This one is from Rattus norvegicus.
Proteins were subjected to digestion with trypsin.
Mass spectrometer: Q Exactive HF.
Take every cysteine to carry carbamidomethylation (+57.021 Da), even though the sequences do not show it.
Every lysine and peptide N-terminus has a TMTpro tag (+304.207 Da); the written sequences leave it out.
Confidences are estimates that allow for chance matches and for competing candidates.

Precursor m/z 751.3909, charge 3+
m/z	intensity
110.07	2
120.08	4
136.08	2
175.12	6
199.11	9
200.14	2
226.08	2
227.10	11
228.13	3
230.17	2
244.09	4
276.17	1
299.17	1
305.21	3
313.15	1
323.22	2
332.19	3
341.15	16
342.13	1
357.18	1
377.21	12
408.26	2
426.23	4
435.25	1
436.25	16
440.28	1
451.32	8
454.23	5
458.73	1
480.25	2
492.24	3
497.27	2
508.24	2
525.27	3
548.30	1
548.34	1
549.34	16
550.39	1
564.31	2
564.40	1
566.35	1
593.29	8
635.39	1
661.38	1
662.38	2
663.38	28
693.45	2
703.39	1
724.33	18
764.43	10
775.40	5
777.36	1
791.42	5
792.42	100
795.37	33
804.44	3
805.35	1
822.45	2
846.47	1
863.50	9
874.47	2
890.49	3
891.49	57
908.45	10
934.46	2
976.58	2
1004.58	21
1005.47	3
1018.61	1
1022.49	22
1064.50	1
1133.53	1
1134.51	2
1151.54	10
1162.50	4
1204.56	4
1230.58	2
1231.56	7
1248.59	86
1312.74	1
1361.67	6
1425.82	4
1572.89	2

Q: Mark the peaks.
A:
- 175.12: y1+
- 276.17: y2+
- 377.21: y3+
- 492.24: y4+
- 593.29: y5+
- 724.33: y6+
- 795.37: y7+
- 908.45: y8+
- 1022.49: y9+
- 1151.54: y10+
- 1248.59: y11+
- 1361.67: y12+
- 436.25: b1+
- 549.34: b2+
- 663.38: b3+
- 792.42: b4+
- 891.49: b5+
- 1004.58: b6+
- 777.36: y7-H2O+
- 1005.47: y9-NH3+
- 1133.53: y10-H2O+
- 1134.51: y10-NH3+
- 1230.58: y11-H2O+
- 1231.56: y11-NH3+
- 775.40: b4-NH3+
- 874.47: b5-NH3+
- 408.26: a1+
- 635.39: a3+
- 764.43: a4+
- 863.50: a5+
- 976.58: a6+
- 199.11: int. PE-CO
- 200.14: int. LN-CO
- 226.08: int. NE-H2O
- 227.10: int. PE
- 228.13: int. LN
- 244.09: int. NE
- 299.17: int. NLA
- 341.15: int. PEN
- 357.18: int. LNE
- 454.23: int. IPEN
- 525.27: int. PENLA
- 305.21: whole tag

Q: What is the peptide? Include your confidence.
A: MLNEVIPENLAMTDTTR (0.99)